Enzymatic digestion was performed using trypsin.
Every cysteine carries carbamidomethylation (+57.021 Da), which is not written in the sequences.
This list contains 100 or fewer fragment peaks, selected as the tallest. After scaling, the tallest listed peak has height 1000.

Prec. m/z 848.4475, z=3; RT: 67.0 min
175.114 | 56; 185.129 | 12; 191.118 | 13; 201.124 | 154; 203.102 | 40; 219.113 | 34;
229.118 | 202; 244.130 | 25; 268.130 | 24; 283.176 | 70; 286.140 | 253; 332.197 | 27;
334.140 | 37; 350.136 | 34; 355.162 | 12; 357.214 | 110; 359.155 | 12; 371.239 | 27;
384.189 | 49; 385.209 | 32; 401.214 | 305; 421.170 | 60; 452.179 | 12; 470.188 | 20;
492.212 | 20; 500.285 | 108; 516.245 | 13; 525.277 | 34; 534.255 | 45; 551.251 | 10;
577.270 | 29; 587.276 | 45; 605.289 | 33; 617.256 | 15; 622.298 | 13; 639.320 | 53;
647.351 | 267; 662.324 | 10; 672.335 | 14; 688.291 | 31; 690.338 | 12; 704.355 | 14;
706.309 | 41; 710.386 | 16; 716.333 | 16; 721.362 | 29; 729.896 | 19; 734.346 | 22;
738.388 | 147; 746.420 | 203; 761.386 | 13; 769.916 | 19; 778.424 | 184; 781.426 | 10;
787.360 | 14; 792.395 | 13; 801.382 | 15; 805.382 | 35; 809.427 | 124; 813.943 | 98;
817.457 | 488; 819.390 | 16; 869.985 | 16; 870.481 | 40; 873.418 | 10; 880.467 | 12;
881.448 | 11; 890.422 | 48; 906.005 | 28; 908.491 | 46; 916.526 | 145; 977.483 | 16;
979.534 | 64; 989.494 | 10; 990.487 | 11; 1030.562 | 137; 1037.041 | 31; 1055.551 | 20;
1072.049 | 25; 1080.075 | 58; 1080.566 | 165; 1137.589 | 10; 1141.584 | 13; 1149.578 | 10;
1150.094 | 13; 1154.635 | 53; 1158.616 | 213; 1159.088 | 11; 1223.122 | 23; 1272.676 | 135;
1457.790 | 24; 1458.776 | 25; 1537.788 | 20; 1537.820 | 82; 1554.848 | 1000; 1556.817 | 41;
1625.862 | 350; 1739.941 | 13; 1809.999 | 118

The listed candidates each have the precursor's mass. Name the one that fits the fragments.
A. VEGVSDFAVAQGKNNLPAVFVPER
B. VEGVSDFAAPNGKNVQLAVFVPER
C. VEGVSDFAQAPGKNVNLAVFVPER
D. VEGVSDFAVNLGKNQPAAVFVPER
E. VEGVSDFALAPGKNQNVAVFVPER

(E)

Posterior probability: 99%
Ion assignments:
- y14, 1554.848
- y7, 817.457
- y15, 1625.862
- y3, 401.214
- y5, 647.351
- b3, 286.140
- y10, 1158.616
- y6, 746.420
- b2, 229.118
- a2, 201.124
- y8, 916.526
- y9, 1030.562
- y11, 1272.676
- y17, 1809.999
- a4, 357.214
- y4, 500.285
- y14-NH3, 1537.820
- PGK internal, 283.176
- SDFA internal, 421.170
- y20++, 1080.075
- PGKNQN internal, 639.320
- y3-NH3, 384.189
- DFA internal, 334.140
- b8, 805.382
- PGKNQ internal, 525.277
- FA internal, 219.113
- SDF internal, 350.136
- b4, 385.209
- FAL internal, 332.197
- GVS internal, 244.130
- y13, 1457.790
- b3-H2O, 268.130
- b7-H2O, 716.333
- y16++, 869.985
- b8-H2O, 787.360
- FA-CO internal, 191.118
- GVSD internal, 359.155
- AL internal, 185.129
- b10, 989.494